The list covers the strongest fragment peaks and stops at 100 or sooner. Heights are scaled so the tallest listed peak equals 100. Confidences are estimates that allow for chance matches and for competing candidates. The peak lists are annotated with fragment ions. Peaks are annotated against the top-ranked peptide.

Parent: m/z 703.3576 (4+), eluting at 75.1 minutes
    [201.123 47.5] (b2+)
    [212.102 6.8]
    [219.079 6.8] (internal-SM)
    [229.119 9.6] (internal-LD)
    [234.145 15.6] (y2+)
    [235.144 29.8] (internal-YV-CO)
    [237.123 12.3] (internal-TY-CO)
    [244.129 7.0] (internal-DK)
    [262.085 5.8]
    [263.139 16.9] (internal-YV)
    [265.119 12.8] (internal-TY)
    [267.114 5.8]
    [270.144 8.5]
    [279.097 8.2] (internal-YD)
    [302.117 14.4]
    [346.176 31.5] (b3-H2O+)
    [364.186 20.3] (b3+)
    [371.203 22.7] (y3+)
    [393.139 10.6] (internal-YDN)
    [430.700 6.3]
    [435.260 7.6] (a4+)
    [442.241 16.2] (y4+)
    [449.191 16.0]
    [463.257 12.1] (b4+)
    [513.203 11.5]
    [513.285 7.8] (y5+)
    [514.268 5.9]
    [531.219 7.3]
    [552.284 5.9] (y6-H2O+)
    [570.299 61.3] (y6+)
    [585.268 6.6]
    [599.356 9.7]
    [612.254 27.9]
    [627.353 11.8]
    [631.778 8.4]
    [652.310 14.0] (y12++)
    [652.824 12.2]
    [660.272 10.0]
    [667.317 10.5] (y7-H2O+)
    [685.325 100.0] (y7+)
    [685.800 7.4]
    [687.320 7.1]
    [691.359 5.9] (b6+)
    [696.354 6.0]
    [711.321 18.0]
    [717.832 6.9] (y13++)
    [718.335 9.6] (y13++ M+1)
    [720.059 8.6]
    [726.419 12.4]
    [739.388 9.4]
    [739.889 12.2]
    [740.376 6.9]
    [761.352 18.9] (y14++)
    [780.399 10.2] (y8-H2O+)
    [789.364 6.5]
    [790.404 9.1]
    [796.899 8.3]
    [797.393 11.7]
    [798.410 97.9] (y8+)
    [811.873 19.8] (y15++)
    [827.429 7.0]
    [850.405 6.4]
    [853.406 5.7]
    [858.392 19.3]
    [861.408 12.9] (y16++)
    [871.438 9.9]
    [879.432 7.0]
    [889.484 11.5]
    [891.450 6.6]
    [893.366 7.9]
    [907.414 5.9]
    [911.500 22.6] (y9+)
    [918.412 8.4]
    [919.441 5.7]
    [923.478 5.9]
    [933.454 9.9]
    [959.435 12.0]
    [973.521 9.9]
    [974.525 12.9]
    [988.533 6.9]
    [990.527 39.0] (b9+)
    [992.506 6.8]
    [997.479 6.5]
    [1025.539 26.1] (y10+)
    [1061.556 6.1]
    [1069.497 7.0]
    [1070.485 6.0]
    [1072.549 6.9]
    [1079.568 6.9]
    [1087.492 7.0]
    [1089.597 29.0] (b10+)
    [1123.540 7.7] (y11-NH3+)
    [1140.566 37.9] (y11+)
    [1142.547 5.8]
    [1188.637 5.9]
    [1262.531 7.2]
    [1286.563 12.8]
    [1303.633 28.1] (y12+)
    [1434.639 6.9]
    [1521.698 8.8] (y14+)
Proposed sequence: VTYVLDKNGVVTSMYDNLLDGAAHSK
Conf.: 99%
Elemental formula: C123H196N32O41S | Theoretical neutral mass: 2809.3956 Da | Cleavages seen: 20 of 25 | Protein: thioredoxin-dependent peroxiredoxin (Esi_0254_0022, D8LJF6) | Location: 114-139 | Organism: Ectocarpus siliculosus | Measured neutral mass: 2809.401 Da

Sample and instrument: Species sampled: Ectocarpus siliculosus. Sample conditions: strain: Ec32; material: histones from isolated nuclei; extract: acid-extracted histones, SDS-PAGE gel band, protease digest. The protease here was trypsin. Instrument: Q Exactive HF-X, HCD.